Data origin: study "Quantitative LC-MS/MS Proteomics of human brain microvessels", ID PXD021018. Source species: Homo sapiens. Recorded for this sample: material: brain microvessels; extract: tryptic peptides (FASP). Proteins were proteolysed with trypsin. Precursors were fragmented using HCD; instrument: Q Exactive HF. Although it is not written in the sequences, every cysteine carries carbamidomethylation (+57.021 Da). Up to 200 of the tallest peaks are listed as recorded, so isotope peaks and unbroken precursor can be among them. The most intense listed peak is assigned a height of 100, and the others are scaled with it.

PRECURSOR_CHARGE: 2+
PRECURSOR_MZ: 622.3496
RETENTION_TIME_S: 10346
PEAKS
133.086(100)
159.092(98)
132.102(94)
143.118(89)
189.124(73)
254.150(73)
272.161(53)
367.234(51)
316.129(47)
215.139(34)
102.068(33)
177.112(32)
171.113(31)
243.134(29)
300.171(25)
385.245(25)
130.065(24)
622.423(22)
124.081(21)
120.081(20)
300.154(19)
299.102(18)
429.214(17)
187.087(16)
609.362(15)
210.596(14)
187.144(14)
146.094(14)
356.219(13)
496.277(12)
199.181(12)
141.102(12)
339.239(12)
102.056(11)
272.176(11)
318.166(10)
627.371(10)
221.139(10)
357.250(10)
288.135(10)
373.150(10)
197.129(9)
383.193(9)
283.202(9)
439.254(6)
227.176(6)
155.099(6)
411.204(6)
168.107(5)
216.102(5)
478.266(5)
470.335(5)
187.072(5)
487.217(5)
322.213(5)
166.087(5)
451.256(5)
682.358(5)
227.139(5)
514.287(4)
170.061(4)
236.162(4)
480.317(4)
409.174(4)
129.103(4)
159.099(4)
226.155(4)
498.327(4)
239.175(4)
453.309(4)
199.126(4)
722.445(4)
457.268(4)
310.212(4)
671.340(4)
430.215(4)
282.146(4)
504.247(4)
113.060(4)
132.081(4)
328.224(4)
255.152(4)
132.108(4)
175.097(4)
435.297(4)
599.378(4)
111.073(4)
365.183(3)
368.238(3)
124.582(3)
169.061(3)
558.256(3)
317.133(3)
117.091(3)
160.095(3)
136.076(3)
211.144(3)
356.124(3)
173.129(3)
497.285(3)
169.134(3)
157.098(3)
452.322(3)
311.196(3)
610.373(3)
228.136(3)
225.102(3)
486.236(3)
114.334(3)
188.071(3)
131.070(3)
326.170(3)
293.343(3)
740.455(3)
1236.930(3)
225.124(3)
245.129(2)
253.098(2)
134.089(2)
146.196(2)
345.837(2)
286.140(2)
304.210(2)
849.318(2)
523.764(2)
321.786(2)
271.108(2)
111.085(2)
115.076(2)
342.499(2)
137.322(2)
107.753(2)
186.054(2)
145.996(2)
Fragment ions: 132.102 -> y1 +L; 189.124 -> y2 +G; 318.166 -> y3 +E; 504.247 -> y4 +W; 171.113 -> b2 +GL; 272.161 -> b3 +T; 385.245 -> b4 +L; 498.327 -> b5 +I; 627.371 -> b6 +E; 740.455 -> b7 +L; 300.154 -> y3-H2O; 486.236 -> y4-H2O; 254.150 -> b3-H2O; 367.234 -> b4-H2O; 480.317 -> b5-H2O; 609.362 -> b6-H2O; 722.445 -> b7-H2O; 143.118 -> a2; 357.250 -> a4; 470.335 -> a5; 599.378 -> a6; 169.061 -> EG-H2O internal; 187.072 -> EG internal; 187.144 -> LT-CO internal; 197.129 -> LT-H2O internal; 199.181 -> LI-CO internal; 215.139 -> LT internal; 225.124 -> IE-H2O internal; 227.176 -> LI internal; 243.134 -> IE internal; 272.176 -> LW-CO internal; 288.135 -> WE-CO internal; 300.171 -> LW internal; 310.212 -> LTL-H2O internal; 316.129 -> WE internal; 328.224 -> LTL internal; 356.219 -> LIE internal; 373.150 -> WEG internal; 411.204 -> ELW-H2O internal; 429.214 -> ELW internal; 457.268 -> TLIE internal; 558.256 -> ELWE internal; 102.056 -> imm E; 159.092 -> imm W; 160.095 -> imm W 13C; 255.152 -> b3-H2O 13C; 317.133 -> WE internal 13C; 368.238 -> b4-H2O 13C; 430.215 -> ELW internal 13C
Call: GLTLIELWEGL
Confidence: 0.99
Modifications: none; Error: -1.1 ppm; Matched intensity: 62%; Backbone bonds with an ion: 9 of 10; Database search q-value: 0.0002; Protein match: Succinyl-CoA:3-ketoacid coenzyme A transferase 1, mitochondrial (OXCT1, P55809); Residues: 483-493; Protein's organism: Homo sapiens; Cleavage: one end was not made by the enzyme; Order not shown by the fragments: G1-L2